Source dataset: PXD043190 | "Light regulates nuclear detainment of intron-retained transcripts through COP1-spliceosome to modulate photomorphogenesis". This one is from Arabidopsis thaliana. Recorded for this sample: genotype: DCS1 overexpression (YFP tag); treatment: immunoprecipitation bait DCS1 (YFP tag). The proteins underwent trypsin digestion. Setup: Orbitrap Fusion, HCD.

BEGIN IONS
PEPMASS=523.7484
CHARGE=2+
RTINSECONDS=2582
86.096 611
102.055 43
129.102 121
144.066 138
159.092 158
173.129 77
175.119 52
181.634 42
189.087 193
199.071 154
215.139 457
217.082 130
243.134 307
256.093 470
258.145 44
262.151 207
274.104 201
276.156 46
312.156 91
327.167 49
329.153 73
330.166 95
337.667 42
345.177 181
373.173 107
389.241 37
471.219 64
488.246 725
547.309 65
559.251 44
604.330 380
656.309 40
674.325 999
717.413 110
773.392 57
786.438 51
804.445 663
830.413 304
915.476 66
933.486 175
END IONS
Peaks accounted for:
| m/z | ion |
|---|---|
| 175.119 | y1 +R |
| 262.151 | y2 +S |
| 488.246 | y4 +PE |
| 674.325 | y5 +W |
| 337.667 | y5^2 |
| 773.392 | y6 +V |
| 830.413 | y7 +G |
| 217.082 | b2 +DT |
| 274.104 | b3 +G |
| 373.173 | b4 +V |
| 559.251 | b5 +W |
| 656.309 | b6 +P |
| 471.219 | y4-17 |
| 329.153 | y5-17^2 |
| 199.071 | b2-18 |
| 256.093 | b3-18 |
| 189.087 | a2 |
| 345.177 | a4 |
| 258.145 | internal-TGV |
| 102.055 | Imm-E |
| 159.092 | Imm-W |
Top hit: DTGVWPESR (prob. 99%)
Modifications: none
Molecular formula: C45H67N13O16
Calculated monoisotopic mass: 1045.4829 Da
Share of listed intensity explained: 55%
Bonds covered: 7 of 8
Precursor neutral mass: 1045.482 Da
Termini: one end was not made by the enzyme